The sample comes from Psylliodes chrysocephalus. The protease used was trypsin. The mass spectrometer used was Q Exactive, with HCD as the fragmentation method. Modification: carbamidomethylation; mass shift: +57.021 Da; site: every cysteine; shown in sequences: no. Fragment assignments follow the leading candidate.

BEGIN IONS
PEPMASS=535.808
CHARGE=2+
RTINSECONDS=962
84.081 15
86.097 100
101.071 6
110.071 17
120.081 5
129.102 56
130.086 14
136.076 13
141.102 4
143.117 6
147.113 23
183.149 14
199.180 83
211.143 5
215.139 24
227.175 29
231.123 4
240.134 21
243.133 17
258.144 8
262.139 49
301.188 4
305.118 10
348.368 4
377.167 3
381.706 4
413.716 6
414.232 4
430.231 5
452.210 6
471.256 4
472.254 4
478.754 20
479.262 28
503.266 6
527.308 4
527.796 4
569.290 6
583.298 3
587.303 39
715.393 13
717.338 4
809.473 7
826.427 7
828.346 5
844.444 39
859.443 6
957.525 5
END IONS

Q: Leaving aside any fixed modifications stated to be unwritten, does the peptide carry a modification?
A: Negative.

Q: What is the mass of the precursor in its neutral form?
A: 1069.601 Da [(m/z − 1.00728) × 2].

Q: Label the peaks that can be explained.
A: y1 at 147.11, y2 at 262.14, y3 at 377.17, y5 at 587.30, y6 at 715.39, y7 at 844.44, y8 at 957.53, y8++ at 479.26, b2 at 227.18, b7 at 809.47, y1-H2O at 129.10, y1-NH3 at 130.09, y5-H2O at 569.29, y7-H2O at 826.43, y7-H2O++ at 413.72, a2 at 199.18, PI-CO internal at 183.15, PI internal at 211.14, IE-CO internal at 215.14, EK-H2O internal at 240.13, IE internal at 243.13, EK internal at 258.14, imm. K-NH3 at 84.08, imm. L/I at 86.10

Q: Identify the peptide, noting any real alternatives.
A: IIEKPIDDK
Estimated probability: 99%

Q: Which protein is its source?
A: Uncharacterized protein (PSYICH_LOCUS9024, A0A9P0GFR7), residues 2058 to 2066.

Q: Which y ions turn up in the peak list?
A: y1, y2, y3, y5, y6, y7 and y8.

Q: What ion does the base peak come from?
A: The ion at m/z 86.097 is imm. L/I, corresponding to the immonium ion of leucine or isoleucine.